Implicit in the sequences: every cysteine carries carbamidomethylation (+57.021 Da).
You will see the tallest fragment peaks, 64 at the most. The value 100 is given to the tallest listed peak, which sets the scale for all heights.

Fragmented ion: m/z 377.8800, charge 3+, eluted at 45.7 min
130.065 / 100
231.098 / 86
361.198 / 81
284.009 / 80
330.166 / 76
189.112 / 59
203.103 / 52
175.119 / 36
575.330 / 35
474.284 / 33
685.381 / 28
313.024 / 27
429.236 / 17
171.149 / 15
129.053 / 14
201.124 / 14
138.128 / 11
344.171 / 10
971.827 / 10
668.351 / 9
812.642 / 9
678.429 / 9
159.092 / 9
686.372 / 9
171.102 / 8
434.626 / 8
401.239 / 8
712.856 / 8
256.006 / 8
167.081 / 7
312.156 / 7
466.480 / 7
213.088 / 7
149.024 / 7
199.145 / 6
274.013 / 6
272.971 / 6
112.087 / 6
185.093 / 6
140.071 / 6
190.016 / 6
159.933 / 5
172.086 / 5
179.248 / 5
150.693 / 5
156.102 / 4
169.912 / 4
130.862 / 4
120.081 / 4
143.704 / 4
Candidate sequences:
- TEVVQTLWR 0.90
Formula: C51H82N14O15; Monoisotopic mass: 1130.6084 Da; Mass error: +8.6 ppm; Matched intensity: 52%; Backbone bonds with an ion: 7 of 8; From protein: Ribosome assembly protein METTL17, mitochondrial (METTL17, Q9H7H0); Position in protein: 278-286; Taxon: Homo sapiens; Stretches of unproven order: T1-E2
Interpreted peaks: immonium R-NH3 112.087, immonium W 159.092, internal VV-CO 171.149, y1 175.119, internal VV 199.145, a2 203.103, b2-H2O 213.088, b2 231.098, b3-H2O 312.156, b3 330.166, y2-NH3 344.171, y2 361.198, a4 401.239, b4 429.236, y3 474.284, y4 575.330, y5-H2O 685.381

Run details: The sample was sourced from Homo sapiens. Proteolysis: trypsin. The experiment used HCD for fragmentation.